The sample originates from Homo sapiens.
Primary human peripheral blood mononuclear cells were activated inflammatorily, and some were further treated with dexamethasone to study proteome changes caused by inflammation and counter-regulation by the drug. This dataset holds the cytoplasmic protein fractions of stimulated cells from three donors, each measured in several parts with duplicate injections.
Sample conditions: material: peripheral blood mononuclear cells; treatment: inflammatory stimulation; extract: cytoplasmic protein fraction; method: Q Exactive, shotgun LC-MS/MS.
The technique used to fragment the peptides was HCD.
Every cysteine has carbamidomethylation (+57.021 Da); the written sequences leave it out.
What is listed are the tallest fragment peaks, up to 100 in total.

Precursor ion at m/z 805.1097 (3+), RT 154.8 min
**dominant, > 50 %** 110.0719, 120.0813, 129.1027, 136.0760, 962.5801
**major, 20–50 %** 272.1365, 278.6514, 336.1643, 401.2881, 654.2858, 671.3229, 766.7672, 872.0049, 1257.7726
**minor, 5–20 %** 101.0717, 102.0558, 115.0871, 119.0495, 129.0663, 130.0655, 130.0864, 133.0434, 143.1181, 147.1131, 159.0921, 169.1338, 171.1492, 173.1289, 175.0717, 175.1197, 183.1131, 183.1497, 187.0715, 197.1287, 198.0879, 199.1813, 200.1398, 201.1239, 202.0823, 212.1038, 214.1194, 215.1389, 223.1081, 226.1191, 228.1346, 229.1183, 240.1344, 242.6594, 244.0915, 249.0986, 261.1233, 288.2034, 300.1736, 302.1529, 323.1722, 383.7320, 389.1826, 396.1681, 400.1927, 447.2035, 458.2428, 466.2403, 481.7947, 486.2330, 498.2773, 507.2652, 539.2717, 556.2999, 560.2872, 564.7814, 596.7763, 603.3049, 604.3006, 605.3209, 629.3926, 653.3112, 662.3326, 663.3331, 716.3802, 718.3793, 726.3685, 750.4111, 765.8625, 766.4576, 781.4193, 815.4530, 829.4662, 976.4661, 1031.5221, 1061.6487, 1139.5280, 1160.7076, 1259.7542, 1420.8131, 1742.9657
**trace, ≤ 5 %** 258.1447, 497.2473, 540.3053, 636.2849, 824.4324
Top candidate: DQRRDPPQYPVVPVHLDRII [very strong]
Chemical formula: C108H173N33O30; Precursor mass error: +1.9 ppm; Protein match: Non-secretory ribonuclease (RNASE2, P10153); Residues: 142-161; Neutral mass: 2412.307 Da; Order not shown by the fragments: P6-Q8, P13-V14, L16-D17, R18-I20
Marked peaks: 101.0717 -> Imm-Q, 110.0719 -> Imm-H, 136.0760 -> Imm-Y, 169.1338 -> PV-CO internal, 197.1287 -> PV internal, 201.1239 -> LD-CO internal, 226.1191 -> PQ internal, 229.1183 -> LD internal, 244.0915 -> b2, 261.1233 -> YP internal, 272.1365 -> RD internal, 278.6514 -> b4++, 323.1722 -> PPQ internal, 336.1643 -> b5++, 383.7320 -> y6++, 389.1826 -> PQY internal, 400.1927 -> b3, 401.2881 -> y3, 466.2403 -> RDPP internal, 481.7947 -> y8++, 486.2330 -> PPQY internal, 497.2473 -> b8++, 539.2717 -> b4-NH3, 556.2999 -> b4, 629.3926 -> y5, 653.3112 -> b5-H2O, 654.2858 -> b5-NH3, 671.3229 -> b5, 726.3685 -> b12++, 766.4576 -> y6, 766.7672 -> y19+++, 824.4324 -> b14++, 872.0049 -> y15++, 962.5801 -> y8, 976.4661 -> b8-NH3, 1061.6487 -> y9, 1139.5280 -> b9-NH3, 1160.7076 -> y10, 1257.7726 -> y11, 1420.8131 -> y12, 1742.9657 -> y15